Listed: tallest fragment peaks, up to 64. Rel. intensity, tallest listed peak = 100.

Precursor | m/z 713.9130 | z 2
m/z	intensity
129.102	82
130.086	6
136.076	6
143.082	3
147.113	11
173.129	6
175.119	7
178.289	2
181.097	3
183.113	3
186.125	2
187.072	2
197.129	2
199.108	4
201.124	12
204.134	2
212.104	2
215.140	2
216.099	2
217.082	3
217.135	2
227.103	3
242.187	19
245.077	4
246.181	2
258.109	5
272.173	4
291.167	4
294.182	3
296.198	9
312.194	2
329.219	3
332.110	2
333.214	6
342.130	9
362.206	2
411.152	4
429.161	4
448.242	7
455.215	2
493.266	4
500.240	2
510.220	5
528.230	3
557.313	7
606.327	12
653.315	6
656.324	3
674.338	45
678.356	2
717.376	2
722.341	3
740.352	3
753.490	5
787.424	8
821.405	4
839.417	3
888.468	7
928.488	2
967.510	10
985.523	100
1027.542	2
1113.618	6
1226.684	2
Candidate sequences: {"LSLKPTLPEDSVK": "99%"}
Modifications: none
Molecular formula: C64H111N15O21
Precursor mass error: +2.5 ppm
Bond coverage: 10 of 12
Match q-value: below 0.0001
Organism: Zalophus californianus
Precursor neutral mass: 1425.811 Da
Fragment assignments: y1-H2O 129.102, y1-NH3 130.086, y1 147.113, a2 173.129, PT-H2O internal 181.097, b2-H2O 183.113, TL-H2O internal 197.129, PT internal 199.108, b2 201.124, TL internal 215.140, ED-CO internal 217.082, PE internal 227.103, LK internal 242.187, ED internal 245.077, y2 246.181, b3-H2O 296.198, b6-NH3²⁺ 312.194, SLK internal 329.219, EDS internal 332.110, y3 333.214, PED internal 342.130, PEDS internal 429.161, y4 448.242, LPED internal 455.215, y9²⁺ 493.266, PEDSV internal 528.230, y10²⁺ 557.313, PTLPED internal 653.315, y6-H2O 656.324, y6 674.338, b7 753.490, y7 787.424, y8 888.468, y9-H2O 967.510, y9 985.523, y10 1113.618

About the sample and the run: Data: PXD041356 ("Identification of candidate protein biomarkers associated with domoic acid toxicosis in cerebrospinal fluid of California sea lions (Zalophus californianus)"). Sample organism: Zalophus californianus. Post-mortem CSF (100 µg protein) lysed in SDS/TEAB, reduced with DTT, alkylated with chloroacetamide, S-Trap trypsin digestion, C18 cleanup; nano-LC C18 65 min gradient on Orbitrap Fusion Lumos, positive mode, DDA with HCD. The sample: material: cerebrospinal fluid; setting: stranded animals in rehabilitation, collected post-mortem. Cleavage enzyme: trypsin. Spectra were acquired on Orbitrap Fusion Lumos.